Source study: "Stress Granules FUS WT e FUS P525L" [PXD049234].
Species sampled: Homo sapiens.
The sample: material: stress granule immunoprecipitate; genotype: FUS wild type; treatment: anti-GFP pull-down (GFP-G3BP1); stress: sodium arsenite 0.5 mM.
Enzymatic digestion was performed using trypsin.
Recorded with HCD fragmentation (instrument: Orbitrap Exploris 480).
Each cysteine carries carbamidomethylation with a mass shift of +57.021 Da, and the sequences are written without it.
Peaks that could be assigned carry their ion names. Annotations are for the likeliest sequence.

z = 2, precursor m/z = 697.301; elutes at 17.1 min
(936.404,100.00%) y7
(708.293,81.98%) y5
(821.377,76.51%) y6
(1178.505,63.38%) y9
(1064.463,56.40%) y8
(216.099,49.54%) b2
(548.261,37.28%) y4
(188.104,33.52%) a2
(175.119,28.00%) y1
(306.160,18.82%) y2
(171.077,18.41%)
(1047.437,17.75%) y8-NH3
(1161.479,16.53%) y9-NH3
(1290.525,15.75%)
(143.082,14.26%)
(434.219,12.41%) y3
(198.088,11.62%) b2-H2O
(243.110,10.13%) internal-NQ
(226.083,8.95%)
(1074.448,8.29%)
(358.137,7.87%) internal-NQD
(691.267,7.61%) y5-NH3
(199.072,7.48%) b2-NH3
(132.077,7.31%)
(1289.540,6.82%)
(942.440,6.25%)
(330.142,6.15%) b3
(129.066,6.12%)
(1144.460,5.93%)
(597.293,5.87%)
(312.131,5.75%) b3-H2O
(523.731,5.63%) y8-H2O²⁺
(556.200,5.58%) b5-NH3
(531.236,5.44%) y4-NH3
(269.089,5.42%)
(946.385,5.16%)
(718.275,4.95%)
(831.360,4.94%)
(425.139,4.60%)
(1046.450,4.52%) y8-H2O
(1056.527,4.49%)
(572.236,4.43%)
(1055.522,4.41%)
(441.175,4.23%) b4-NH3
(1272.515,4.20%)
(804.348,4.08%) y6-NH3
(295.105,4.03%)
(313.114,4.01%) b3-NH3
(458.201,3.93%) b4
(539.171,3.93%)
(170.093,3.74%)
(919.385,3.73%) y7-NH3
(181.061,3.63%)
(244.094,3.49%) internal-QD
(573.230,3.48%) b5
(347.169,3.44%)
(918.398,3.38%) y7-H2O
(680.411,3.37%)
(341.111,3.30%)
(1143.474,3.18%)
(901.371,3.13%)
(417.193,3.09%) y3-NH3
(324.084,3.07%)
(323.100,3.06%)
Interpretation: NTNQDLCNQMR (almost certain)
Elemental formula: C52H88N20O21S2; Calculated monoisotopic mass: 1392.5874 Da; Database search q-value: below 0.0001; Protein match: Centrosomal protein of 152 kDa (CEP152, O94986); Location: 647-657; Protein's organism: Homo sapiens; Precursor neutral mass: 1392.587 Da